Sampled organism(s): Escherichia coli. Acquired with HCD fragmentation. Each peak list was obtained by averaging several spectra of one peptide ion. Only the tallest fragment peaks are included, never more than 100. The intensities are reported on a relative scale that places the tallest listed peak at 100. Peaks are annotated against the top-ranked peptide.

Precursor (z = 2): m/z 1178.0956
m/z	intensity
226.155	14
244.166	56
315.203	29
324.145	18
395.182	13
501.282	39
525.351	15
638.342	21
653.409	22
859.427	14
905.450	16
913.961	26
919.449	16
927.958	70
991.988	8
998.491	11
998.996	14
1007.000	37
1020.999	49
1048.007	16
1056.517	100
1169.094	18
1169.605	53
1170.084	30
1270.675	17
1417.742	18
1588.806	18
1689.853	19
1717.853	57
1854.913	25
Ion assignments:
mz,ion
244.166,y2+ +PK
315.203,y3+ +A
501.282,y4+ +W
638.342,y5+ +H
525.351,b5+
653.409,b6+ +Q
1270.675,b12+
1417.742,b13+ +F
1588.806,b15+ +GN
1717.853,b16+ +E
859.427,b16++
1854.913,b17+ +H
927.958,b17++
1020.999,b18++ +W
1056.517,b19++ +A
226.155,y2-H2O+
919.449,b17-NH3++
1048.007,b19-NH3++
1689.853,a16+
1169.094,p-H2O++
324.145,int(HW)
395.182,int(HWA)
Sequence: RVGVLQGTTQETFGNEHWAPK (prob. 99%)
Modified residues: none
Formula: C104H159N31O32
Source protein: Histidine-binding periplasmic protein (hisJ, P0AEU0)
Order not shown by the fragments: R1-L5, G7-T12, G14-N15, P20-K21